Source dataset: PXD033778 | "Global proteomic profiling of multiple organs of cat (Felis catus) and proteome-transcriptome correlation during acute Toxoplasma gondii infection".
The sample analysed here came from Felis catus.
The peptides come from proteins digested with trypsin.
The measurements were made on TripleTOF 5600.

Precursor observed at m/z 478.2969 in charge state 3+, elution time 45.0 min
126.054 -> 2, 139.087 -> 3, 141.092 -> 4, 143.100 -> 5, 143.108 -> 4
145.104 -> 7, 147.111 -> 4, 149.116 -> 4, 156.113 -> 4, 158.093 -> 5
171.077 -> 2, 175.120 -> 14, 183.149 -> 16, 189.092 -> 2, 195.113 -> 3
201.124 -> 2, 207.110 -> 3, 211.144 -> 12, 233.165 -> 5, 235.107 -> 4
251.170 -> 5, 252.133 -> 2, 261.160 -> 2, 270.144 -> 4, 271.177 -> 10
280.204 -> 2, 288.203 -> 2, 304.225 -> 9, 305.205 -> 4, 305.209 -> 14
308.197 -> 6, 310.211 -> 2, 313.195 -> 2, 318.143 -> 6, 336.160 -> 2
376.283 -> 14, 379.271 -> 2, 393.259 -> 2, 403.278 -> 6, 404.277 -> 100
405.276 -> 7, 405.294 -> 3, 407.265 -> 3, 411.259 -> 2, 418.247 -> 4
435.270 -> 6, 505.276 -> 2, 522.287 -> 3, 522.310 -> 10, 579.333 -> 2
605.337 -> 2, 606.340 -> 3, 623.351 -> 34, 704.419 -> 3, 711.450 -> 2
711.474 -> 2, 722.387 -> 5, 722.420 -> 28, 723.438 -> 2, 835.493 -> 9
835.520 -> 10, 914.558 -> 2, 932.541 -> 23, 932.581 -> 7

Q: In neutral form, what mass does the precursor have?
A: Subtract 1.00728 from the m/z and multiply the result by 3: 1431.869 Da.

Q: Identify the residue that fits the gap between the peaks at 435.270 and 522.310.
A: The step is 87.040; serine (S) has residue mass 87.032 and matches it.

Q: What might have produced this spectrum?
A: {"(itraq8)-VPPLVTSFIR": "very strong, 99%"}

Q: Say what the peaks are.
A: y1 at 175.120, y2 at 288.203, y3 at 435.270, y4 at 522.310, y5 at 623.351, y6 at 722.420, y7 at 835.493, y7^2 at 418.247, y8 at 932.541, b1 at 404.277, b4 at 711.474, y1-17 at 158.093, y2-17 at 271.177, y4-17 at 505.276, y5-18 at 605.337, y6-18 at 704.419, y8-18 at 914.558, a1 at 376.283, int(PL-28) at 183.149, int(PP) at 195.113, int(VT) at 201.124, int(PL) at 211.144, int(FI-28) at 233.165, int(SF) at 235.107, int(FI) at 261.160, int(PPL) at 308.197, int(PLV) at 310.211, int(PPLV) at 407.265, int(PLVT) at 411.259

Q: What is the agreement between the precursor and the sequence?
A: The m/z calculates to 478.2992, so the error is -4.7 ppm.

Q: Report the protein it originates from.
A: Glutathione-dependent dehydroascorbate reductase (GSTO1, A0ABI7VZF3), residues 231 to 240.

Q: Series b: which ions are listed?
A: b1 and b4.